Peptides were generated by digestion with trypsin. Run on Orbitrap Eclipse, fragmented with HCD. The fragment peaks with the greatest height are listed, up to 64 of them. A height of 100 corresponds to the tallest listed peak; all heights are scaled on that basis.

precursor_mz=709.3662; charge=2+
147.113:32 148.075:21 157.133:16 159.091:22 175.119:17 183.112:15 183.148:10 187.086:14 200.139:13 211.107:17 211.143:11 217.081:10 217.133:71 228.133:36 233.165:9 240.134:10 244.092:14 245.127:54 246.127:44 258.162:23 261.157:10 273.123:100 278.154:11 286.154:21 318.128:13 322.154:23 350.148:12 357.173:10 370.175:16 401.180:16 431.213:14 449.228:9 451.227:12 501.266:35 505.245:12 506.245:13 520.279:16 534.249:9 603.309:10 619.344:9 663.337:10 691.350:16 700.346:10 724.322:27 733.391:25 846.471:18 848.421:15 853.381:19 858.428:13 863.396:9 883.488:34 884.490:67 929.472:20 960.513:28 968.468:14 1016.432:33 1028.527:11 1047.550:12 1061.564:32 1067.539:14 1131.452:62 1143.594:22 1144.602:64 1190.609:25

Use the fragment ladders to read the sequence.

Converting the precursor at m/z 709.3662 (2+) to neutral mass gives 1416.718 Da.

y series, C-terminal residue first, counted from water plus a proton (19.018):
y1 147.113: +128.095 = K
y2 278.154: +131.041 = M
y4 520.279: +242.125 = possibly E + L/I, or K + N
y5 619.344: +99.065 = V
y6 733.391: +114.047 = N
y7 846.471: +113.080 = L/I
y8 960.513: +114.042 = N
y9 1061.564: +101.051 = T
y10 1190.609: +129.045 = E
Taking the last y ion from MH+ leaves 227.12 = possibly L/I + N, or Q + V

b-ion ladder, read starting at the N-terminus, from a single proton (1.007):
b2 228.133: +227.126 = possibly A + R, or L/I + N, or Q + V
b3 357.173: +129.040 = E

That gives {227.126}ETNLNV{242.125}MK; these steps do not settle the rest. L = Leu or Ile.

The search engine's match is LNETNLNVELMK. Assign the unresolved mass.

- LN: calculated 227.127, observed 227.126
- EL: calculated 242.127, observed 242.125
Calculated mass 1416.728 Da; observed 1416.718 Da.

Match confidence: confident
Peak identities:
m/z 147.113: y1
m/z 200.139: a2
m/z 211.107: b2-NH3
m/z 228.133: b2
m/z 278.154: y2
m/z 357.173: b3
m/z 520.279: y4
m/z 619.344: y5
m/z 733.391: y6
m/z 846.471: y7
m/z 960.513: y8
m/z 1061.564: y9
m/z 1190.609: y10